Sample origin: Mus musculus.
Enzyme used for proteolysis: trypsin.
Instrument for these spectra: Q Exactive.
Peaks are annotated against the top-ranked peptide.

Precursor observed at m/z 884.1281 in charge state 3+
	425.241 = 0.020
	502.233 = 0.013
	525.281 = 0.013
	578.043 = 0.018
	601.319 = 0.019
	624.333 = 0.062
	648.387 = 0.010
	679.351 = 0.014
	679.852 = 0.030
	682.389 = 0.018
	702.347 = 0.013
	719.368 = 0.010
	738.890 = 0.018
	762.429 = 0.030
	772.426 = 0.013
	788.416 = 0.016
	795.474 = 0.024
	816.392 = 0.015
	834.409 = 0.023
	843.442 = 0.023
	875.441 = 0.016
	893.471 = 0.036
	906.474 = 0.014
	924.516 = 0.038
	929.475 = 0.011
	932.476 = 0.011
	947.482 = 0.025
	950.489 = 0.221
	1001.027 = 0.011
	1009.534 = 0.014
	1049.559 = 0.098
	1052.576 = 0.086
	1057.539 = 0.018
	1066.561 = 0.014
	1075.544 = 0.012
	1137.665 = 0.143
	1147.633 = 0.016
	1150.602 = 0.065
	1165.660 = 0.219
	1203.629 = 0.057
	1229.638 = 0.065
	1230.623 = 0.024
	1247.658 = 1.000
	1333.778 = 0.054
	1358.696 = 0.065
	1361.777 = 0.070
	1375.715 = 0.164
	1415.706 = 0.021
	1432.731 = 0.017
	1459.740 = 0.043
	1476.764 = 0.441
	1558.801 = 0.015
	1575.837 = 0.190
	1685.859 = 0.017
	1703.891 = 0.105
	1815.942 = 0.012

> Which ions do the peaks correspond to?
648.387 y(5), 762.429 y(6) +N, 893.471 y(7) +M, 950.489 y(8) +G, 1049.559 y(9) +V, 525.281 y(9)^2+, 1150.602 y(10) +T, 1247.658 y(11) +P, 624.333 y(11)^2+, 1375.715 y(12) +Q, 1476.764 y(13) +T, 738.890 y(13)^2+, 1575.837 y(14) +V, 788.416 y(14)^2+, 1703.891 y(15) +Q, 1009.534 y(18)^2+ +SNL, 834.409 b(8), 947.482 b(9) +L, 1075.544 b(10) +Q, 932.476 y(8)-H2O, 1229.638 y(11)-H2O, 1230.623 y(11)-NH3, 1358.696 y(12)-NH3, 679.351 y(12)-H2O^2+, 679.852 y(12)-NH3^2+, 1459.740 y(13)-NH3, 1558.801 y(14)-NH3, 843.442 y(15)-H2O^2+, 1001.027 y(18)-NH3^2+, 502.233 b(5)-H2O, 702.347 b(7)-H2O, 816.392 b(8)-H2O, 929.475 b(9)-H2O, 1057.539 b(10)-H2O

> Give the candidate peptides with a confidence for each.
LDFGSLSNLQVTQPTVGMNFKTPR
Assignment confidence: 99%

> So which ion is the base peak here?
m/z 1247.658 is identified as y(11), representing the last 11 residues (PTVGMNFKTPR), charge 1+.

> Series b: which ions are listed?
b8, b9 and b10.

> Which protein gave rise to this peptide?
Small ribosomal subunit protein eS17 (Rps17, P63276), residues 109 to 132.

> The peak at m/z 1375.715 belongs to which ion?
Peak at m/z 1375.715, assigned y(12): the last 12 residues (QPTVGMNFKTPR), charge 1+.